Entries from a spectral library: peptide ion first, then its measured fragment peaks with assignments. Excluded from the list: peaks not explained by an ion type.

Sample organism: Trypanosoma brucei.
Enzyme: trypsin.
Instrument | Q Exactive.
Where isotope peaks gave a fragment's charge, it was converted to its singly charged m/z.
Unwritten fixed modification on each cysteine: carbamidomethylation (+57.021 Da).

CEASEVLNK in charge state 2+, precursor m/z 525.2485
peak_mz: 102.056 | int: 115 | ann: immonium E;
peak_mz: 129.103 | int: 1000 | ann: y1-H2O;
peak_mz: 130.087 | int: 237 | ann: y1-NH3;
peak_mz: 133.043 | int: 280 | ann: a1;
peak_mz: 147.113 | int: 267 | ann: y1;
peak_mz: 244.130 | int: 49 | ann: y2-NH3;
peak_mz: 261.155 | int: 290 | ann: y2;
peak_mz: 262.086 | int: 382 | ann: a2;
peak_mz: 290.081 | int: 233 | ann: b2;
peak_mz: 361.118 | int: 87 | ann: b3;
peak_mz: 374.241 | int: 114 | ann: y3;
peak_mz: 473.307 | int: 61 | ann: y4;
peak_mz: 516.242 | int: 78 | ann: p-H2O 2+;
peak_mz: 689.385 | int: 142 | ann: y6;
peak_mz: 760.422 | int: 400 | ann: y7;
peak_mz: 889.459 | int: 56 | ann: y8
How sure: high, 99%

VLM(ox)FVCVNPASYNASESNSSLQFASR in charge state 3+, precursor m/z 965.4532
peak_mz: 101.072 | int: 87 | ann: immonium Q;
peak_mz: 102.056 | int: 97 | ann: immonium E;
peak_mz: 120.081 | int: 253 | ann: immonium F;
peak_mz: 136.076 | int: 1000 | ann: immonium Y;
peak_mz: 158.092 | int: 72 | ann: y1-NH3;
peak_mz: 175.119 | int: 431 | ann: y1;
peak_mz: 185.165 | int: 233 | ann: a2;
peak_mz: 213.161 | int: 373 | ann: b2;
peak_mz: 262.151 | int: 388 | ann: y2;
peak_mz: 283.140 | int: 85 | ann: int(NPA);
peak_mz: 333.190 | int: 242 | ann: y3;
peak_mz: 360.194 | int: 102 | ann: b3;
peak_mz: 374.147 | int: 109 | ann: int(CVN);
peak_mz: 394.180 | int: 60 | ann: int(M(ox)FV);
peak_mz: 480.254 | int: 355 | ann: y4;
peak_mz: 507.268 | int: 91 | ann: b4;
peak_mz: 533.237 | int: 76 | ann: int(PASYN);
peak_mz: 604.295 | int: 55 | ann: y11-H2O 2+;
peak_mz: 606.333 | int: 83 | ann: b5;
peak_mz: 608.310 | int: 286 | ann: y5;
peak_mz: 721.402 | int: 99 | ann: y6;
peak_mz: 808.433 | int: 264 | ann: y7;
peak_mz: 895.462 | int: 528 | ann: y8;
peak_mz: 1009.501 | int: 197 | ann: y9;
peak_mz: 1096.536 | int: 807 | ann: y10;
peak_mz: 1225.579 | int: 109 | ann: y11;
peak_mz: 1312.610 | int: 432 | ann: y12;
peak_mz: 1497.686 | int: 53 | ann: y14
How sure: high, 99%

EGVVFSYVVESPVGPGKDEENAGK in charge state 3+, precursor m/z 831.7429
peak_mz: 102.056 | int: 89 | ann: a1;
peak_mz: 120.081 | int: 244 | ann: immonium F;
peak_mz: 129.102 | int: 234 | ann: y1-H2O;
peak_mz: 130.086 | int: 108 | ann: y1-NH3;
peak_mz: 136.076 | int: 253 | ann: immonium Y;
peak_mz: 147.113 | int: 120 | ann: y1;
peak_mz: 159.077 | int: 129 | ann: a2;
peak_mz: 169.061 | int: 119 | ann: b2-H2O;
peak_mz: 171.149 | int: 119 | ann: int(VV-CO);
peak_mz: 187.072 | int: 651 | ann: b2;
peak_mz: 199.144 | int: 104 | ann: int(VV);
peak_mz: 201.123 | int: 63 | ann: int(VE-CO);
peak_mz: 204.134 | int: 150 | ann: y2;
peak_mz: 219.150 | int: 66 | ann: int(VF-CO);
peak_mz: 223.108 | int: 84 | ann: int(SY-CO);
peak_mz: 229.118 | int: 97 | ann: int(VE);
peak_mz: 247.144 | int: 59 | ann: int(VF);
peak_mz: 251.102 | int: 164 | ann: int(SY);
peak_mz: 258.145 | int: 195 | ann: a3;
peak_mz: 263.139 | int: 76 | ann: int(YV);
peak_mz: 268.130 | int: 170 | ann: b3-H2O;
peak_mz: 275.171 | int: 89 | ann: y3;
peak_mz: 286.140 | int: 845 | ann: b3;
peak_mz: 316.151 | int: 73 | ann: int(VES);
peak_mz: 350.172 | int: 166 | ann: int(SYV);
peak_mz: 357.213 | int: 121 | ann: a4;
peak_mz: 367.198 | int: 291 | ann: b4-H2O;
peak_mz: 380.160 | int: 97 | ann: int(FSY-H2O);
peak_mz: 385.208 | int: 152 | ann: b4;
peak_mz: 389.214 | int: 91 | ann: y4;
peak_mz: 398.169 | int: 106 | ann: int(FSY);
peak_mz: 449.240 | int: 74 | ann: int(SYVV);
peak_mz: 497.242 | int: 158 | ann: int(VFSY);
peak_mz: 514.267 | int: 63 | ann: b5-H2O;
peak_mz: 647.301 | int: 130 | ann: y6;
peak_mz: 890.421 | int: 86 | ann: y8;
peak_mz: 1044.492 | int: 161 | ann: y10;
peak_mz: 1101.521 | int: 657 | ann: y11;
peak_mz: 1297.637 | int: 995 | ann: y13;
peak_mz: 1366.673 | int: 201 | ann: y14-H2O;
peak_mz: 1374.682 | int: 75 | ann: b13-H2O;
peak_mz: 1384.671 | int: 650 | ann: y14;
peak_mz: 1513.718 | int: 280 | ann: y15;
peak_mz: 1612.780 | int: 779 | ann: y16;
peak_mz: 1711.853 | int: 667 | ann: y17;
peak_mz: 1874.918 | int: 432 | ann: y18;
peak_mz: 1943.917 | int: 70 | ann: y19-H2O;
peak_mz: 1961.945 | int: 1000 | ann: y19;
peak_mz: 2109.015 | int: 928 | ann: y20;
peak_mz: 2208.079 | int: 404 | ann: y21
How sure: high, 99%

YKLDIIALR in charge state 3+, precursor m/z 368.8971
peak_mz: 112.088 | int: 10 | ann: immonium R-NH3;
peak_mz: 136.076 | int: 118 | ann: immonium Y;
peak_mz: 157.134 | int: 99 | ann: int(IA-CO);
peak_mz: 158.093 | int: 71 | ann: y1-NH3;
peak_mz: 175.119 | int: 368 | ann: y1;
peak_mz: 185.129 | int: 72 | ann: int(IA);
peak_mz: 236.666 | int: 14 | ann: y4 2+;
peak_mz: 271.177 | int: 54 | ann: y2-NH3;
peak_mz: 275.139 | int: 17 | ann: b2-NH3;
peak_mz: 288.203 | int: 169 | ann: y2;
peak_mz: 292.166 | int: 67 | ann: b2;
peak_mz: 342.204 | int: 98 | ann: y6-NH3 2+;
peak_mz: 357.213 | int: 41 | ann: int(KLD);
peak_mz: 359.240 | int: 1000 | ann: y3;
peak_mz: 387.241 | int: 25 | ann: b3-H2O;
peak_mz: 388.226 | int: 16 | ann: b3-NH3;
peak_mz: 405.250 | int: 38 | ann: b3;
peak_mz: 470.298 | int: 79 | ann: int(KLDI);
peak_mz: 472.325 | int: 266 | ann: y4;
peak_mz: 503.252 | int: 16 | ann: b4-NH3;
peak_mz: 520.277 | int: 247 | ann: b4;
peak_mz: 605.367 | int: 97 | ann: a5;
peak_mz: 616.336 | int: 12 | ann: b5-NH3;
peak_mz: 633.362 | int: 155 | ann: b5
How sure: high, 98%

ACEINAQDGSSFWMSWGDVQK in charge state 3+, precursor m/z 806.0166
peak_mz: 101.071 | int: 90 | ann: immonium Q;
peak_mz: 102.056 | int: 50 | ann: immonium E;
peak_mz: 104.054 | int: 83 | ann: immonium M;
peak_mz: 120.081 | int: 506 | ann: immonium F;
peak_mz: 129.103 | int: 157 | ann: y1-H2O;
peak_mz: 130.086 | int: 109 | ann: y1-NH3;
peak_mz: 147.113 | int: 172 | ann: y1;
peak_mz: 159.092 | int: 1000 | ann: immonium W;
peak_mz: 204.080 | int: 41 | ann: a2;
peak_mz: 232.076 | int: 191 | ann: b2;
peak_mz: 257.162 | int: 58 | ann: y2-H2O;
peak_mz: 258.145 | int: 160 | ann: y2-NH3;
peak_mz: 275.170 | int: 142 | ann: y2;
peak_mz: 314.147 | int: 52 | ann: int(NAQ);
peak_mz: 361.118 | int: 272 | ann: b3;
peak_mz: 374.240 | int: 126 | ann: y3;
peak_mz: 474.205 | int: 129 | ann: b4;
peak_mz: 489.270 | int: 125 | ann: y4;
peak_mz: 546.291 | int: 421 | ann: y5;
peak_mz: 571.221 | int: 59 | ann: b5-NH3;
peak_mz: 588.247 | int: 63 | ann: b5;
peak_mz: 642.253 | int: 36 | ann: b6-NH3;
peak_mz: 659.283 | int: 75 | ann: b6;
peak_mz: 732.369 | int: 370 | ann: y6;
peak_mz: 819.402 | int: 711 | ann: y7;
peak_mz: 950.440 | int: 570 | ann: y8;
peak_mz: 1370.617 | int: 43 | ann: y11
How sure: high, 99%